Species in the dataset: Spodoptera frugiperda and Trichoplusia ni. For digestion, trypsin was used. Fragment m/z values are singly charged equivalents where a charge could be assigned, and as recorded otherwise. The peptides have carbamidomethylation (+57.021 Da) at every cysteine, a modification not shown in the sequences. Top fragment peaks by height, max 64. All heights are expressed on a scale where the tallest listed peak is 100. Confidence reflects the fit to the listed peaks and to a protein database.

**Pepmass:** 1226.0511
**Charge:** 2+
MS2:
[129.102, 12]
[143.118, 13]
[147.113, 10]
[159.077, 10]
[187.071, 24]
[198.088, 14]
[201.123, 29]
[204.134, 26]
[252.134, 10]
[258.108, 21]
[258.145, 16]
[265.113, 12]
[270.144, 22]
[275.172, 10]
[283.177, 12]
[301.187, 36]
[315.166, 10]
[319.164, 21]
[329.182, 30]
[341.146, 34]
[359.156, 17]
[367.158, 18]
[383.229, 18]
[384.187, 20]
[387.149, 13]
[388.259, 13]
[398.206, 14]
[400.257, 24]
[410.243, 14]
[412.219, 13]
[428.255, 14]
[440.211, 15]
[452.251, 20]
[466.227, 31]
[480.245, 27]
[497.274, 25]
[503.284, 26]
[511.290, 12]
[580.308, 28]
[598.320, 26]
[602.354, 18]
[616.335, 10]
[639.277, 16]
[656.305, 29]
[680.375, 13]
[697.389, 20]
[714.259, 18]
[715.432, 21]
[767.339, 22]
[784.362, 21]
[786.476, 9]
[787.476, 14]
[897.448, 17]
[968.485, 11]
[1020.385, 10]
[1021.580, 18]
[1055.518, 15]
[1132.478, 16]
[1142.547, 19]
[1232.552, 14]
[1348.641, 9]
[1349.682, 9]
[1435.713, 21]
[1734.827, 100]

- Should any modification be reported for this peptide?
  Yes, this peptide carries oxidation to kynurenine on W19.

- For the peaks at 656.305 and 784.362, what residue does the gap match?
  Difference 128.057, in line with glutamine (Q) (residue mass 128.059).

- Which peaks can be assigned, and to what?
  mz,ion
341.146,b4-H2O+
466.227,y4+
656.305,y5+
204.134,y2+
187.071,b2+
767.339,y6-NH3+
258.108,b3+
784.362,y6+
319.164,y3+
1142.547,y10+
897.448,y7+
359.156,b4+
639.277,y5-NH3+
440.211,b5-H2O+
1055.518,y9+
129.102,y1-H2O+
968.485,y8+
159.077,a2+
147.113,y1+

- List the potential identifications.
  GEATVTYEDSNAASSAIQW(+3.99)FDGK
How sure: fairly high